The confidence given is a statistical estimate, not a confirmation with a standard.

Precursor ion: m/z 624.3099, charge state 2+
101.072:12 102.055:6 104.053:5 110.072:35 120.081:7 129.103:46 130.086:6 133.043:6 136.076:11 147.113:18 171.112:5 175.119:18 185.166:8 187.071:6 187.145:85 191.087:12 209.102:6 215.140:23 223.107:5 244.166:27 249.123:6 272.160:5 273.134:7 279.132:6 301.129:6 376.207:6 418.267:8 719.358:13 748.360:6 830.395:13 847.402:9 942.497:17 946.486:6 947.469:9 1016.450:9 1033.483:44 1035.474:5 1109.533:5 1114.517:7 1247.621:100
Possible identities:
#1 TLGEQGDESALK (99%)
Modifications: none
Chemical formula: C51H86N14O22
Theoretical neutral mass: 1246.6041 Da
Precursor error: +0.9 ppm
Backbone bonds with an ion: 5 of 11
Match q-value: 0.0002
Neutral mass: 1246.605 Da
Residues whose order the peaks leave open: T1-L2, E4-Q5, G6-E8, S9-L11
Marked peaks:
y1 +K 147.113
y4 +SAL 418.267
y7 +GDE 719.358
y10 +GEQ 1033.483
b2 +TL 215.140
b3 +G 272.160
y1-H2O 129.103
y1-NH3 130.086
y8-NH3 830.395
y10-NH3 1016.450
a2 187.145
a3 244.166
parent 1247.621
internal LG 171.112
internal GE 187.071
Imm-Q 101.072
Imm-E 102.055

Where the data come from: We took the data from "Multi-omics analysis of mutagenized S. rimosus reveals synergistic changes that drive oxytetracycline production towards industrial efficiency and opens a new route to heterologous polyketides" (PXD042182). The sample originates from Streptomyces rimosus subsp. rimosus. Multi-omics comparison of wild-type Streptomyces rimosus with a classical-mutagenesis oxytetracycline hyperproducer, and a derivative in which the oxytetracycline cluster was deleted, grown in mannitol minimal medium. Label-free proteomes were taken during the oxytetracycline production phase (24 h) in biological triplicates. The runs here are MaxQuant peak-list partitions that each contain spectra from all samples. Recorded for this sample: material: cells. The digest was prepared with trypsin. The measurements were made on Q Exactive HF. Where isotope peaks gave a fragment's charge, it was converted to its singly charged m/z.